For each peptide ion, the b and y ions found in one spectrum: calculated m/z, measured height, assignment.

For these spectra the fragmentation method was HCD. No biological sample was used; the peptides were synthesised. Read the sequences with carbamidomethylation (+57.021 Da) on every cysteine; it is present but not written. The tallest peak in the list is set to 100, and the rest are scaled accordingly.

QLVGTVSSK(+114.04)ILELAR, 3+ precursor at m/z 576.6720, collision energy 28
175.119,9 "y1"; 242.150,18 "b2"; 246.156,12 "y2"; 301.187,4 "y5^2"; 341.218,9 "b3"; 357.729,3 "y6^2";
359.240,23 "y3"; 398.240,1 "b4"; 478.798,12 "y7^2"; 488.283,61 "y4"; 499.287,4 "b5"; 522.314,16 "y8^2";
564.325,4 "b10^2"; 565.830,28 "y9^2"; 598.356,5 "b6"; 601.367,100 "y5"; 615.364,19 "y10^2"; 665.888,10 "y11^2";
685.388,15 "b7"; 694.399,53 "y12^2"; 714.451,53 "y6"; 743.933,46 "y13^2"; 772.420,5 "b8"; 800.475,4 "y14^2";
956.589,6 "y7"; 1043.621,7 "y8"; 1130.653,13 "y9"; 1229.721,1 "y10"

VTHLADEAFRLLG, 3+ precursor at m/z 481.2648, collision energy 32
189.123,11 "y2"; 201.123,3 "b2"; 302.207,2 "y3"; 319.169,9 "b6^2"; 338.182,35 "b3"; 338.711,1 "y6^2";
383.690,5 "b7^2"; 451.266,19 "b4"; 458.309,25 "y4"; 522.303,11 "b5"; 570.793,69 "b10^2"; 605.377,100 "y5";
621.336,1 "y11^2"; 627.336,19 "b11^2"; 637.330,30 "b6"; 671.859,2 "y12^2"; 676.414,43 "y6"; 766.373,26 "b7";
805.457,6 "y7"; 837.410,5 "b8"; 920.484,3 "y8"; 991.521,3 "y9"; 1104.605,2 "y10"

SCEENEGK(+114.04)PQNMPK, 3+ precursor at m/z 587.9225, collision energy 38
147.113,8 "y1"; 244.166,34 "y2"; 248.070,18 "b2"; 357.684,12 "y6^2"; 375.206,8 "y3"; 377.113,7 "b3";
478.753,2 "y7^2"; 489.249,11 "y4"; 506.155,5 "b4"; 617.308,7 "y5"; 620.198,2 "b5"; 714.360,100 "y6";
749.241,4 "b6"; 806.262,1 "b7"; 956.498,4 "y7"; 1013.520,6 "y8"; 1142.562,1 "y9"

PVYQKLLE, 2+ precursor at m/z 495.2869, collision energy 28
148.060,65 "y1"; 197.128,74 "b2"; 261.145,16 "y2"; 360.192,10 "b3"; 365.218,13 "b6^2"; 421.760,35 "b7^2";
616.345,19 "b5"; 729.429,29 "b6"; 793.445,100 "y6"; 842.513,13 "b7"; 892.514,16 "y7"

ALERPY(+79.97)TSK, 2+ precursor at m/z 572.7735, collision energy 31
147.113,100 "y1"; 185.128,36 "b2"; 234.145,54 "y2"; 314.171,6 "b3"; 335.193,16 "y3"; 338.141,3 "y5^2";
405.681,5 "b6^2"; 416.192,31 "y6^2"; 456.205,4 "b7^2"; 470.272,68 "b4"; 480.713,17 "y7^2"; 537.255,36 "y8^2";
675.275,48 "y5"; 810.355,19 "b6"; 831.376,21 "y6"; 911.402,51 "b7"; 960.419,17 "y7"; 998.434,63 "b8"

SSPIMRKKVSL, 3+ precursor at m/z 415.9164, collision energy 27
132.102,1 "y1"; 175.071,13 "b2"; 219.134,3 "y2"; 431.271,3 "y7^2"; 487.813,7 "y8^2"; 536.339,100 "y9^2";
579.855,7 "y10^2"; 861.534,1 "y7"

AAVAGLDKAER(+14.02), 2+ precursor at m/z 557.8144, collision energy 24
143.081,11 "b2"; 189.135,13 "y1"; 242.150,44 "b3"; 313.187,21 "b4"; 370.208,9 "b5"; 389.214,9 "y3";
401.725,26 "y7^2"; 437.243,84 "y8^2"; 483.293,10 "b6"; 486.777,100 "y9^2"; 517.309,24 "y4"; 522.296,26 "y10^2";
598.320,10 "b7"; 632.336,35 "y5"; 745.420,16 "y6"; 797.452,2 "b9"; 802.442,78 "y7"; 873.479,63 "y8";
926.494,14 "b10"; 972.547,9 "y9"

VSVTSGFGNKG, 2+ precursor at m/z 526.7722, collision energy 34
187.108,63 "b2"; 204.134,15 "y2"; 286.176,3 "b3"; 318.177,11 "y3"; 375.199,22 "y4"; 384.188,2 "y8^2";
387.224,6 "b4"; 433.722,1 "y9^2"; 522.267,14 "y5"; 579.289,39 "y6"; 666.321,64 "y7"; 767.368,100 "y8";
849.410,6 "b9"; 866.437,43 "y9"; 953.469,51 "y10"

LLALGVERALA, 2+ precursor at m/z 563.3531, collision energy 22
203.139,11 "y2"; 227.175,50 "b2"; 274.176,3 "y3"; 298.213,53 "b3"; 411.297,25 "b4"; 414.751,3 "y8^2";
426.769,4 "b8^2"; 430.277,5 "y4"; 450.269,20 "y9^2"; 462.287,26 "b9^2"; 468.318,7 "b5"; 506.811,5 "y10^2";
518.829,28 "b10^2"; 559.320,24 "y5"; 567.386,9 "b6"; 658.388,16 "y6"; 696.429,3 "b7"; 715.410,100 "y7";
828.494,41 "y8"; 852.530,5 "b8"; 899.531,90 "y9"; 923.567,38 "b9"; 1012.615,4 "y10"

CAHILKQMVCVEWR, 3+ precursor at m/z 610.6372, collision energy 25
175.119,26 "y1"; 232.075,16 "b2"; 361.198,26 "y2"; 362.202,11 "b6^2"; 369.134,26 "b3"; 375.174,16 "y5^2";
426.231,16 "b7^2"; 482.218,26 "b4"; 490.241,21 "y3"; 491.752,26 "b8^2"; 541.286,32 "b9^2"; 554.257,26 "y8^2";
589.309,32 "y4"; 595.302,32 "b5"; 618.305,11 "y9^2"; 621.301,16 "b10^2"; 674.847,16 "y10^2"; 723.397,16 "b6";
731.389,32 "y11^2"; 735.357,11 "b12^2"; 749.340,100 "y5"; 799.918,32 "y12^2"; 848.408,47 "y6"; 979.449,21 "y7";
1107.507,11 "y8"

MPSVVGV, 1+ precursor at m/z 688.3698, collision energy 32
118.086,1 "y1"; 175.108,7 "y2"; 229.101,43 "b2"; 274.176,16 "y3"; 316.133,78 "b3"; 373.245,5 "y4";
415.201,100 "b4"; 460.277,2 "y5"; 514.269,51 "b5"; 557.329,23 "y6"; 571.291,12 "b6"

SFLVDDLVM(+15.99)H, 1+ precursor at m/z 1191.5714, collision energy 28
156.077,35 "y1"; 303.112,100 "y2"; 348.192,30 "b3"; 402.181,53 "y3"; 447.260,29 "b4"; 515.265,29 "y4";
630.292,37 "y5"; 677.314,45 "b6"; 745.319,16 "y6"; 790.398,62 "b7"; 844.387,18 "y7"; 889.467,33 "b8"

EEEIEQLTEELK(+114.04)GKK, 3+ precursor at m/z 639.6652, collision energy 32
147.113,18 "y1"; 259.092,20 "b2"; 275.208,7 "y2"; 332.229,23 "y3"; 388.135,9 "b3"; 523.796,29 "y8^2";
574.367,26 "y4"; 580.338,34 "y9^2"; 644.367,34 "y10^2"; 687.451,21 "y5"; 708.888,100 "y11^2"; 765.430,35 "y12^2";
816.494,30 "y6"; 829.952,26 "y13^2"; 945.536,43 "y7"; 1046.584,78 "y8"; 1159.668,32 "y9"; 1287.727,8 "y10"

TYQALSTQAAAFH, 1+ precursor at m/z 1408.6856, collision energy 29
156.077,49 "y1"; 265.118,8 "b2"; 303.145,47 "y2"; 374.182,44 "y3"; 393.177,31 "b3"; 445.219,74 "y4";
464.214,94 "b4"; 516.257,92 "y5"; 577.298,75 "b5"; 644.315,52 "y6"; 664.330,34 "b6"; 745.363,67 "y7";
765.378,15 "b7"; 832.395,100 "y8"; 893.436,28 "b8"; 945.479,39 "y9"; 964.473,80 "b9"; 1016.516,35 "y10";
1035.510,76 "b10"; 1106.548,67 "b11"; 1144.575,19 "y11"; 1253.616,40 "b12"; 1307.638,6 "y12"